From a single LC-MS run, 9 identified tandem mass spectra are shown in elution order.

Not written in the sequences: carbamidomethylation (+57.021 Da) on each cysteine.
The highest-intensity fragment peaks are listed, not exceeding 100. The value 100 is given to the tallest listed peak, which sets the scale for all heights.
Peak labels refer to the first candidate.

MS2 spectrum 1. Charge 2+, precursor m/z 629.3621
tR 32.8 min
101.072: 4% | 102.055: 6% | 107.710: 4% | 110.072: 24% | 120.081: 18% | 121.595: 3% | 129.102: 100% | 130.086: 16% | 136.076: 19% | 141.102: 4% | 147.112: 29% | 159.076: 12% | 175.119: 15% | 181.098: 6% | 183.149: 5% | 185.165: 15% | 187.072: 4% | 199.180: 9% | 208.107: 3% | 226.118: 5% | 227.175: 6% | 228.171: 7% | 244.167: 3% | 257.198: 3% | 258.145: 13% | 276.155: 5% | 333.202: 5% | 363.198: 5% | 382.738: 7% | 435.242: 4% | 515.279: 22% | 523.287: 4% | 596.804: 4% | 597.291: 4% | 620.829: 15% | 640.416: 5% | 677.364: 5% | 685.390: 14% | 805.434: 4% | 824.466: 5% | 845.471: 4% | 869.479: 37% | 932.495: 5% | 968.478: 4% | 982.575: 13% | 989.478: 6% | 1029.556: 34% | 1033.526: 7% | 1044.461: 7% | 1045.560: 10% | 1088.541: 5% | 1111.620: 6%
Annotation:
  147.112 y1
  845.471 y7
  932.495 y8
  1029.556 y9
  515.279 y9++
  228.171 b2
  869.479 b8
  435.242 b8++
  982.575 b9
  129.102 y1-H2O
  130.086 y1-NH3
  258.145 y2-NH3
  1111.620 y10-NH3
  101.072 immonium Q
First choice: KVPSITDQIQK selected as M+1 (0.90) or RLVTAVNDIEK (0.05)
Another sequence also explains some of the peaks.
Explained intensity: 51%
Protein match: phenylalanine--tRNA ligase (100124102, A0A7M7G8T4)
Residues: 128-138

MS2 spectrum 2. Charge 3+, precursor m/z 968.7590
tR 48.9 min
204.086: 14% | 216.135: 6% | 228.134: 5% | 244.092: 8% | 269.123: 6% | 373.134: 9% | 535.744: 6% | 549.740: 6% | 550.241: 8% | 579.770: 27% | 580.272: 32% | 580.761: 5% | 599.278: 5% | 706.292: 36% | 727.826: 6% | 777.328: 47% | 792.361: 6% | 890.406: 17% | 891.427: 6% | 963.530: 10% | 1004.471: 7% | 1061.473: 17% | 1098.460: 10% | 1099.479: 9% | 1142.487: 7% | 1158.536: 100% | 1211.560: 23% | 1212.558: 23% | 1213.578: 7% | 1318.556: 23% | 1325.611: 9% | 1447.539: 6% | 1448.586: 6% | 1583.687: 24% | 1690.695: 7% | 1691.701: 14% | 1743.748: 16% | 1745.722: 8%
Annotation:
  706.292 y5
  777.328 y6
  890.406 y7
  1004.471 y8
  1061.473 y9
  1158.536 y10
  579.770 y10++
  1318.556 y11
  1690.695 y14
  599.278 b5
  1098.460 b9
  549.740 b9++
  1211.560 b10
  1325.611 b11
  727.826 b12++
  1583.687 b13
  792.361 b13++
  1743.748 b14
  228.134 internal IN
  244.092 internal NE
  269.123 internal PGN
  373.134 internal NEE
  550.241 b9++ isotope
  580.272 y10++ isotope
  1212.558 b10 isotope
  1691.701 y14 isotope
First choice: APNCRPECLINEECPGNLACQNER selected as M+3 (0.99)
Explained intensity: 85%
Protein match: Dumpy (A0A7M7QVF9)
Residues: 4690-4713

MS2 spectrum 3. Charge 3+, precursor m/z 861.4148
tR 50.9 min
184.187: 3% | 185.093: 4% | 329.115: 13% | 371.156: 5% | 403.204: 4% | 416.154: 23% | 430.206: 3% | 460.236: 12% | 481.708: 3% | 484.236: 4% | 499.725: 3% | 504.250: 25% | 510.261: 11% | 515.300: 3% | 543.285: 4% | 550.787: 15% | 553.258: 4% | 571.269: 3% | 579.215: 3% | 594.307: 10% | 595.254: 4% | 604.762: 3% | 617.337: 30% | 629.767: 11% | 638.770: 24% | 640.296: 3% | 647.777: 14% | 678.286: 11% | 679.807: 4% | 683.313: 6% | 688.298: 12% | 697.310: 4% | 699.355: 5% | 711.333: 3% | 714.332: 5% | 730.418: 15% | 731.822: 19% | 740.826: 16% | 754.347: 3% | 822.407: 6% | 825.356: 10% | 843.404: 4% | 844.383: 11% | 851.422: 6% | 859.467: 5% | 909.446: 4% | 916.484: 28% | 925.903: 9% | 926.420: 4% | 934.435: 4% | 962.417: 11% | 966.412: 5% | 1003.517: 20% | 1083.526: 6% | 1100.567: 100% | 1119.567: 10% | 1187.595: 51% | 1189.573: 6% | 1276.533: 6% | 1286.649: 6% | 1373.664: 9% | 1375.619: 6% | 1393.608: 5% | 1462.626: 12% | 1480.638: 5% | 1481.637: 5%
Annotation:
  403.204 y4
  504.250 y5
  617.337 y6
  730.418 y7
  859.467 y8
  916.484 y9
  1003.517 y10
  1100.567 y11
  550.787 y11++
  1187.595 y12
  594.307 y12++
  1286.649 y13
  416.154 b3
  579.215 b4
  678.286 b5
  825.356 b6
  962.417 b7
  481.708 b7++
  647.777 b11++
  1393.608 b12
  697.310 b12++
  1480.638 b13
  740.826 b13++
  925.903 b17++
  1083.526 y11-NH3
  595.254 b10-H2O++
  1276.533 b11-H2O
  638.770 b11-H2O++
  1375.619 b12-H2O
  688.298 b12-H2O++
  1462.626 b13-H2O
  731.822 b13-H2O++
  185.093 internal SP
  371.156 internal PSGE
  484.236 internal PSGEL
  1481.637 b13 isotope
First choice: YDHYVFHSGTSVSPSGELLTNGGR selected as M+2 (0.99)
Explained intensity: 76%
Protein match: Trifunctional purine biosynthetic protein adenosine-3 (A0A7M7G3M4)
Residues: 366-389

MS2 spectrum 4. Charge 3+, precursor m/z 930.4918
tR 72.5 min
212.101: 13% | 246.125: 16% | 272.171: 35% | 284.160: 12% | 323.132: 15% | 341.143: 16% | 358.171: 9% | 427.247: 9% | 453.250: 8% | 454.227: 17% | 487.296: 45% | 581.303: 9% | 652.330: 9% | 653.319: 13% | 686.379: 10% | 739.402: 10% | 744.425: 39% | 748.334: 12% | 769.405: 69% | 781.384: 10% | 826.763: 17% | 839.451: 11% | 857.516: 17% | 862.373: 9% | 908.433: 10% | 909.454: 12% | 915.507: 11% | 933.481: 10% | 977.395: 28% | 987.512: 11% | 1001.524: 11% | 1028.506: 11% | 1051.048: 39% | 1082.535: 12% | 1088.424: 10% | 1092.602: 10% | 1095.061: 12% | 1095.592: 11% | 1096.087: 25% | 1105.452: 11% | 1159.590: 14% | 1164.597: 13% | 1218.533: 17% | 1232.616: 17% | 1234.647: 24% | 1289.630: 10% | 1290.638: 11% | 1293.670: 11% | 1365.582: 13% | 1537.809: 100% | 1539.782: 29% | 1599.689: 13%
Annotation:
  487.296 y4
  744.425 y7
  857.516 y8
  1293.670 y12
  1537.809 y14
  769.405 y14++
  1095.061 y21++
  358.171 b3
  1051.048 y20-NH3++
  212.101 b2-H2O
  341.143 b3-NH3
  453.250 b4-H2O
  454.227 b4-NH3
  581.303 b5-H2O
  652.330 b6-H2O
  653.319 b6-NH3
  781.384 b7-NH3
  909.454 b8-NH3
  1232.616 b12-H2O
First choice: QTQLQAQQGGPIPFSDAYLSGLPSKR selected as M+2 (0.90)
Explained intensity: 50%

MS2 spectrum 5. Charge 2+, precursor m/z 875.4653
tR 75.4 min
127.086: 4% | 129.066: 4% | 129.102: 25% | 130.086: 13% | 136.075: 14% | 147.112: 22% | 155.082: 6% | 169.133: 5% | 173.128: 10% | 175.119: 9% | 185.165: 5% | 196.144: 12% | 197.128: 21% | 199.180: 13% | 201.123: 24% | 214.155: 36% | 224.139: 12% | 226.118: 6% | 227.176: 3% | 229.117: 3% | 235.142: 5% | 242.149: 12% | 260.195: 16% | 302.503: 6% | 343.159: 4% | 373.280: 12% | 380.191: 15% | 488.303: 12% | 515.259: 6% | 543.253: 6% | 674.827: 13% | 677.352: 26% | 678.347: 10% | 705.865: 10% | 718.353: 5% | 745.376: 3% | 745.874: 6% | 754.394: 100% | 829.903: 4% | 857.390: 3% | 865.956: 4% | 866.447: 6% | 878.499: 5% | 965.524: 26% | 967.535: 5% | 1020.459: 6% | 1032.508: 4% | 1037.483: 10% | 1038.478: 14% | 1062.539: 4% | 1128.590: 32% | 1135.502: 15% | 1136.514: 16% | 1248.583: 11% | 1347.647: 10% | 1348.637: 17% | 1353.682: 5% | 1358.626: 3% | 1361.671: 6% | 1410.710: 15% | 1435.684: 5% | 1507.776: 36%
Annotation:
  147.112 y1
  260.195 y2
  373.280 y3
  488.303 y4
  878.499 y7
  965.524 y8
  1128.590 y9
  1353.682 y11
  677.352 y11++
  1410.710 y12
  705.865 y12++
  1507.776 y13
  754.394 y13++
  242.149 b2
  129.102 y1-H2O
  130.086 y1-NH3
  745.376 y13-H2O++
  745.874 y13-NH3++
  224.139 b2-H2O
  1358.626 b12-H2O
  214.155 a2
  865.956 precursor-H2O++
  866.447 precursor-NH3++
  127.086 internal PG-CO
  155.082 internal PG
  199.180 internal LI-CO
  201.123 internal ID-CO
  226.118 internal PQ
  227.176 internal LI
  229.117 internal ID
  343.159 internal NID
  380.191 internal PGPQ
  543.253 internal PGPQY
  136.075 immonium Y
First choice: QLPGPQYSYNIDLIK selected as M+1 (0.99)
Explained intensity: 69%
Protein match: Outer dense fiber protein 3-like protein 2 (100119963, A0A7M7LRF1)
Residues: 202-216

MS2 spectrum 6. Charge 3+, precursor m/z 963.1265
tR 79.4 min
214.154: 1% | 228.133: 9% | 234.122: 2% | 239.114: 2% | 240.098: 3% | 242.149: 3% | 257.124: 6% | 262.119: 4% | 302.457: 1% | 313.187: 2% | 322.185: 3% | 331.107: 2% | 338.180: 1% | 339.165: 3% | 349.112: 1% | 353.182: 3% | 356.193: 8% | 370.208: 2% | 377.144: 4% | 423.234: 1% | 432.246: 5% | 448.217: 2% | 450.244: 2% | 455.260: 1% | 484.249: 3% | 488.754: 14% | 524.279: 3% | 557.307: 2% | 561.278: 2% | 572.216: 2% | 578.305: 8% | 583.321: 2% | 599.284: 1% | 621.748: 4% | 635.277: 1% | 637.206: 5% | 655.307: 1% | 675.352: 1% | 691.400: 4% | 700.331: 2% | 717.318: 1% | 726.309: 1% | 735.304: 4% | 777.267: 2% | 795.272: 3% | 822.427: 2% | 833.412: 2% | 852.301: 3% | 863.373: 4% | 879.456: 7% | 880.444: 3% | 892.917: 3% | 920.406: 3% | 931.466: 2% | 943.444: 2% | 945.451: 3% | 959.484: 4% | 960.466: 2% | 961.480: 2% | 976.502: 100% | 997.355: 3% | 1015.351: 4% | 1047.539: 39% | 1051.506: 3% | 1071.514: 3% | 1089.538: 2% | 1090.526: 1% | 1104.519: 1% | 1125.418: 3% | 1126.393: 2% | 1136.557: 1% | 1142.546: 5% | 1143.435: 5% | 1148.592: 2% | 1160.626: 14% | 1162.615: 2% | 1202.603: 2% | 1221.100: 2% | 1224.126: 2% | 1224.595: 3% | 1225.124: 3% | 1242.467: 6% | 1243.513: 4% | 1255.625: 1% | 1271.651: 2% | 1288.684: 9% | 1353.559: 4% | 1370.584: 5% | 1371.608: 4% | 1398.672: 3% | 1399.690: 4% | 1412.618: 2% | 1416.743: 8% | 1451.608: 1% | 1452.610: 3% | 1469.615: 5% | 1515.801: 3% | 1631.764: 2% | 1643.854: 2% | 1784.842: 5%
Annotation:
  322.185 y2
  450.244 y3
  578.305 y4
  691.400 y5
  822.427 y6
  879.456 y7
  976.502 y8
  488.754 y8++
  1047.539 y9
  524.279 y9++
  1160.626 y10
  1288.684 y11
  1416.743 y12
  1515.801 y13
  1643.854 y14
  349.112 b3
  637.206 b5
  795.272 b7
  852.301 b8
  1015.351 b9
  1143.435 b10
  1242.467 b11
  1469.615 b13
  561.278 y4-NH3
  959.484 y8-NH3
  1271.651 y11-NH3
  1399.690 y12-NH3
  331.107 b3-H2O
  777.267 b7-H2O
  997.355 b9-H2O
  1125.418 b10-H2O
  1126.393 b10-NH3
  1451.608 b13-H2O
  1452.610 b13-NH3
  214.154 internal QL-CO
  228.133 internal QV
  242.149 internal QL
  257.124 internal QQ
  313.187 internal QLA
  356.193 internal QVQ
  370.208 internal QQL
  448.217 internal GYQV
  455.260 internal QVQV
  484.249 internal QVQQ
First choice: CSTCQGTGYQVQVQQLAPGMIQQFR selected as M+2 (0.99)
Explained intensity: 69%
Protein match: Uncharacterized protein (A0A7M7T8T3)
Residues: 152-176

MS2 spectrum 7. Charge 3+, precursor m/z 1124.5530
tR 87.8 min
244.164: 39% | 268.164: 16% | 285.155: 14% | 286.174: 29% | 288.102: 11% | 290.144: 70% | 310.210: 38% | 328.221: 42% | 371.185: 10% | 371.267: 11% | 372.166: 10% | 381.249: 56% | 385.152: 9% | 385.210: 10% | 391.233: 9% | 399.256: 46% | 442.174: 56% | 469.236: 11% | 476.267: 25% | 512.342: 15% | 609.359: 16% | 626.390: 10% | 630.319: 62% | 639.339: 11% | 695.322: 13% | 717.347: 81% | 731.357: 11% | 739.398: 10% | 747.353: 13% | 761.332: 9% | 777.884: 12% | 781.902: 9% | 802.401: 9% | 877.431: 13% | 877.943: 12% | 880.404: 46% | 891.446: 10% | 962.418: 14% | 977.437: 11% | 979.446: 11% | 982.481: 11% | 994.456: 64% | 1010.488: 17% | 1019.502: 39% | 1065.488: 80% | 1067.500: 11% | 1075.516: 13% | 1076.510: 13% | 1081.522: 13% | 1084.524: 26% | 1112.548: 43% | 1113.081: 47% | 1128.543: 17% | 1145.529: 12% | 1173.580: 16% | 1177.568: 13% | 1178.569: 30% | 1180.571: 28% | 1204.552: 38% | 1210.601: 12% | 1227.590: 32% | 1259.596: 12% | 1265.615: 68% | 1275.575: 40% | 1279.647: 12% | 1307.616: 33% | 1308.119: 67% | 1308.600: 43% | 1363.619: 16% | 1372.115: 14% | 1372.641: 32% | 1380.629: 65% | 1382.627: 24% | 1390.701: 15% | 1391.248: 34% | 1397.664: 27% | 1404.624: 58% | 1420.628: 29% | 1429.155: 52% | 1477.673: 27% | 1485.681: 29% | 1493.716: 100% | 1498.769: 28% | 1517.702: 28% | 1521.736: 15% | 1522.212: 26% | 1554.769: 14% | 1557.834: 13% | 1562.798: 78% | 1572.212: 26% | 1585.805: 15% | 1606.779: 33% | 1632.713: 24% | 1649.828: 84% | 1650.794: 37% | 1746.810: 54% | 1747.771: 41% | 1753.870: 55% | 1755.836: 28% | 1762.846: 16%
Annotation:
  290.144 y2
  630.319 y5
  717.347 y6
  880.404 y7
  994.456 y8
  1065.488 y9
  1178.569 y10
  1265.615 y11
  1380.629 y12
  1493.716 y13
  747.353 y13++
  1606.779 y14
  1753.870 y15
  877.431 y15++
  1019.502 y18++
  1112.548 y19++
  1227.590 y21++
  1307.616 y22++
  1372.115 y23++
  1429.155 y24++
  1485.681 y25++
  328.221 b3
  399.256 b4
  512.342 b5
  626.390 b6
  1145.529 b10
  1762.846 b15
  977.437 y8-NH3
  1363.619 y12-NH3
  982.481 y17-NH3++
  1010.488 y18-H2O++
  1420.628 y24-NH3++
  310.210 b3-H2O
  381.249 b4-H2O
  609.359 b6-NH3
  1128.543 b10-NH3
  268.164 internal LTA-H2O
  285.155 internal GQV
  286.174 internal LTA
  372.166 internal WGQ
  1308.119 y22++ isotope
First choice: LLTALNECTEWGQVFILDSLANYSPKDDR selected as M+3 (0.98)
Explained intensity: 52%

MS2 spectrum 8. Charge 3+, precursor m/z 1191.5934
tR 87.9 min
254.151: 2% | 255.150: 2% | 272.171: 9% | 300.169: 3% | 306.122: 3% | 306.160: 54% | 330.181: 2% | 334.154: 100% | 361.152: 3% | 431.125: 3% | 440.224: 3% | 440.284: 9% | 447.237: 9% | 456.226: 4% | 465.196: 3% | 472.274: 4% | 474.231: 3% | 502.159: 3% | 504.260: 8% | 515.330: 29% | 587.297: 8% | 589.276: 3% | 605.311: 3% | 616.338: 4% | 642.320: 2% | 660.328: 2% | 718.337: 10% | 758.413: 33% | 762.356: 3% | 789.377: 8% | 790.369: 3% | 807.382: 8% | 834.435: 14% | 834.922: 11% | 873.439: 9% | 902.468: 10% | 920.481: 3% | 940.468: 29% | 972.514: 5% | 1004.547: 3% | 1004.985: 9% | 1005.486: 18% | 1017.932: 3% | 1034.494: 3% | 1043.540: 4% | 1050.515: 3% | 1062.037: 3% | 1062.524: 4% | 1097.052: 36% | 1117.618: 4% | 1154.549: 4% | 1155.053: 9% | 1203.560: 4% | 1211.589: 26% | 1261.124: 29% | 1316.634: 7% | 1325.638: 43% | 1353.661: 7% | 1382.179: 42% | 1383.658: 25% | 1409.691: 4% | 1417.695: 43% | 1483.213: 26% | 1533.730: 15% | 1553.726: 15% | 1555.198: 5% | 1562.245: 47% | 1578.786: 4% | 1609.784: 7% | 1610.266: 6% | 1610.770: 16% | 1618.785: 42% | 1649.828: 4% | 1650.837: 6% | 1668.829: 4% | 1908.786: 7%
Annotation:
  515.330 y4
  758.413 y6
  873.439 y7
  972.514 y8
  1043.540 y9
  1353.661 y11
  834.435 y14++
  940.468 y16++
  1004.985 y17++
  1097.052 y19++
  1154.549 y20++
  1211.589 y21++
  1261.124 y22++
  1325.638 y23++
  1382.179 y24++
  1417.695 y25++
  1483.213 y26++
  1533.730 y27++
  1562.245 y28++
  1618.785 y29++
  334.154 b2
  447.237 b3
  504.260 b4
  605.311 b5
  807.382 b7
  920.481 b8
  1649.828 y14-H2O
  1650.837 y14-NH3
  1316.634 y23-H2O++
  1553.726 y28-NH3++
  1609.784 y29-H2O++
  1610.266 y29-NH3++
  587.297 b5-H2O
  718.337 b6-H2O
  789.377 b7-H2O
  902.468 b8-H2O
  306.160 a2
  300.169 internal WL
  361.152 internal GTMA
  1005.486 y17++ isotope
  1155.053 y20++ isotope
  1610.770 y29-NH3++ isotope
First choice: FWLGTMALEVNDAIEPDRGTFYAVDQDLNLR selected as M+3 (0.99)
Explained intensity: 84%
Protein match: Regucalcin (100113493, A0A7M7R298)
Residues: 120-150

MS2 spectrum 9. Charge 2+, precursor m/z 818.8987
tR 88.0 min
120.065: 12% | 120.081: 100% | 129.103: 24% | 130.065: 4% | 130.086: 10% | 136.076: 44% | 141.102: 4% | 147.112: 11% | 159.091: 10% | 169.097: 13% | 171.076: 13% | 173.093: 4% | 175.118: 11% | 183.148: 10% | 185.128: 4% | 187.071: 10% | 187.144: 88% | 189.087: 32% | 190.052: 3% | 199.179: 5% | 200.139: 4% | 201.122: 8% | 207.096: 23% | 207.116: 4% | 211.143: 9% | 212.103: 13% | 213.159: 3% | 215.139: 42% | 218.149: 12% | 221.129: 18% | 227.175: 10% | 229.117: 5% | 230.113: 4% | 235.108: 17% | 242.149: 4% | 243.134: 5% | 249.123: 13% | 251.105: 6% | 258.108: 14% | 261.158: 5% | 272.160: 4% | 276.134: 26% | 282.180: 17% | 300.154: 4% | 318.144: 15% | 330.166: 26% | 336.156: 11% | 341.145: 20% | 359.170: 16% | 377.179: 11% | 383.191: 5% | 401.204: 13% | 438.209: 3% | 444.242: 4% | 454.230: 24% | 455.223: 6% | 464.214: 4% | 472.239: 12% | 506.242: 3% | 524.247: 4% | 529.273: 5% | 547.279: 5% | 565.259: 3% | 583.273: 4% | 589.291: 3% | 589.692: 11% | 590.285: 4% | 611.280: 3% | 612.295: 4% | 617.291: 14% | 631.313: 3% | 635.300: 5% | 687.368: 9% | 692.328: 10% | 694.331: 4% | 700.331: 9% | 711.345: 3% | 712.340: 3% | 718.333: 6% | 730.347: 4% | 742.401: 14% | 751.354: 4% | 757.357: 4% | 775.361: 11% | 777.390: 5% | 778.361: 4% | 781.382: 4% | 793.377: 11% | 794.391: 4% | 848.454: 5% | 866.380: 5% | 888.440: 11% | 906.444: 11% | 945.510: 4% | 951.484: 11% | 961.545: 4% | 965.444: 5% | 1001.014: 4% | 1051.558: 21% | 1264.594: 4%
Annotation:
  120.065 y1
  207.096 y2
  455.223 y4
  583.273 y5
  730.347 y6
  215.139 b2
  330.166 b3
  401.204 b4
  472.239 b5
  635.300 b6
  793.377 b8
  906.444 b9
  189.087 y2-H2O
  336.156 y3-H2O
  565.259 y5-H2O
  712.340 y6-H2O
  383.191 b4-H2O
  454.230 b5-H2O
  617.291 b6-H2O
  718.333 b7-H2O
  775.361 b8-H2O
  888.440 b9-H2O
  187.144 a2
  444.242 a5
  187.071 internal DA
  201.122 internal ID-CO
  212.103 internal QT-H2O
  221.129 internal TF-CO
  229.117 internal ID
  230.113 internal QT
  235.108 internal AY
  249.123 internal TF
  258.108 internal DAA
  261.158 internal IF
  272.160 internal TGI
  276.134 internal FQ
  300.154 internal IDA
  359.170 internal FQT-H2O
  377.179 internal FQT
  464.214 internal QTFS
  524.247 internal FQTF
  120.081 immonium F
  136.076 immonium Y
First choice: TIDAAYTGIFQTFST selected as M+1 (0.99)
Explained intensity: 63%

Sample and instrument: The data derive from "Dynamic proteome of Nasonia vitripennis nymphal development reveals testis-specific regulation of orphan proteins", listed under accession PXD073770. The sample analysed here came from Nasonia vitripennis. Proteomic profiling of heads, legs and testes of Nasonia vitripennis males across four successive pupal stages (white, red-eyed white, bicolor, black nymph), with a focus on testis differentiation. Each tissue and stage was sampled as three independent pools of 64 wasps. Tissues crushed in liquid nitrogen, lysed in PBS with 0.1% SDS and protease inhibitors; 15 µg short-run SDS-PAGE, single band in-gel reduced, alkylated, trypsin-digested; label-free nanoLC-MS/MS on Q Exactive HF. enzyme=trypsin. The peptides were measured on Q Exactive HF.